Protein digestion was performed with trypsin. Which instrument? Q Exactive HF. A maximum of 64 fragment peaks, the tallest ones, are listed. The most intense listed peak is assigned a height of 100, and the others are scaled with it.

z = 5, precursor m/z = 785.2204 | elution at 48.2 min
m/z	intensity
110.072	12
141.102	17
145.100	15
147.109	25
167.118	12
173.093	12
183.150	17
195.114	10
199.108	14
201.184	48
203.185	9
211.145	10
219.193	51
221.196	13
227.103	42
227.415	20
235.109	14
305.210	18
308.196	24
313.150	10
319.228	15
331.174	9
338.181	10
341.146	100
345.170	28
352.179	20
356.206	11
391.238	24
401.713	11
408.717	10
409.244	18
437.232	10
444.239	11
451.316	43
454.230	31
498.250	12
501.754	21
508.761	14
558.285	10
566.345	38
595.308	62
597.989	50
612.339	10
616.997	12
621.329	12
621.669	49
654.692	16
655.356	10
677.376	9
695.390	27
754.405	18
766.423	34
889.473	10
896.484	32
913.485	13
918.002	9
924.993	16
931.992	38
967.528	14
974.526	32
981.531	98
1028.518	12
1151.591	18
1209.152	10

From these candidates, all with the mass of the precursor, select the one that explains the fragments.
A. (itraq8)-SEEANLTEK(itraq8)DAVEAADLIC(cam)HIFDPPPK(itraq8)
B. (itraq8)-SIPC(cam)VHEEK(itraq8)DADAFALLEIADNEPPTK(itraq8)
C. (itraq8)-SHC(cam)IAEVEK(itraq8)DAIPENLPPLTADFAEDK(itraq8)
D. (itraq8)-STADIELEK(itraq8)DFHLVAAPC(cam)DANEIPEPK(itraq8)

(C)
Count the b and y ions that match: 1 for A, 2 for B, 17 for C and 1 for D.

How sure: confident
Fragment assignments: y1 (451.316), y2 (566.345), y3 (695.390), y4 (766.423), y5 (913.485), y6 (1028.518), y11^2 (754.405), b3^2 (345.170), b4^2 (401.713), b5^2 (437.232), b6^2 (501.754), b10^2 (889.473), b11^2 (924.993), b11^3 (616.997), b12^2 (981.531), b12^3 (654.692), b15^2 (1151.591), y3-H2O (677.376), int(LPP) (308.196), int(PEN) (341.146), int(PPLT) (409.244), int(IPEN) (454.230), int(PPLTAD) (595.308), imm(H) (110.072), intact tag (305.210)